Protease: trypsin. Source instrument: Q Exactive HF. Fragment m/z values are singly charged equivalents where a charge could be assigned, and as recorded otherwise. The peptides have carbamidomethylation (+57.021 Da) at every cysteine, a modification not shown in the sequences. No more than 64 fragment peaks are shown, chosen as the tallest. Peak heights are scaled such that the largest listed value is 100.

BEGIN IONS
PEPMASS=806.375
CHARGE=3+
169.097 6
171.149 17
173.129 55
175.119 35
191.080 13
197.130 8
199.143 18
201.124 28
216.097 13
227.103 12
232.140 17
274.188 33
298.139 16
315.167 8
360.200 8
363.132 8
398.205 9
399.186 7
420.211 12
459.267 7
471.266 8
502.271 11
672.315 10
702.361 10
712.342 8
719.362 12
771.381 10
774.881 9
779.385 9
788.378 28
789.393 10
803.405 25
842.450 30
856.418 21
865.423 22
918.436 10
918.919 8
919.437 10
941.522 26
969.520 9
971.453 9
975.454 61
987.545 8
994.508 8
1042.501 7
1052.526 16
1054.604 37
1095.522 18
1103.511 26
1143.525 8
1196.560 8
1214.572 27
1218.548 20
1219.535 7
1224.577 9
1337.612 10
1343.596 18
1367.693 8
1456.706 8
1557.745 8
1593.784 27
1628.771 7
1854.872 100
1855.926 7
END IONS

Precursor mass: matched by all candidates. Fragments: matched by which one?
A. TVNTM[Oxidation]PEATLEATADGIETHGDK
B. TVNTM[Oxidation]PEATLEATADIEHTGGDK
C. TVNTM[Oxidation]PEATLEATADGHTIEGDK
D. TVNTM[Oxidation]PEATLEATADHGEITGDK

Candidate D: TVNTM[Oxidation]PEATLEATADHGEITGDK.

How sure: 99%
Peak assignments: 173.129 [a2], 201.124 [b2], 298.139 [b3-NH3], 315.167 [b3], 363.132 [int. NTM[Oxidation]], 398.205 [b4-H2O], 399.186 [b4-NH3], 420.211 [y4], 672.315 [y13++], 719.362 [y7], 779.385 [y15++], 856.418 [y8], 918.919 [y18-H2O++], 919.437 [y18-NH3++], 971.453 [y9], 1143.525 [y11], 1196.560 [y12-H2O], 1214.572 [y12], 1343.596 [y13], 1456.706 [y14], 1557.745 [y15], 1628.771 [y16], 1854.872 [y18]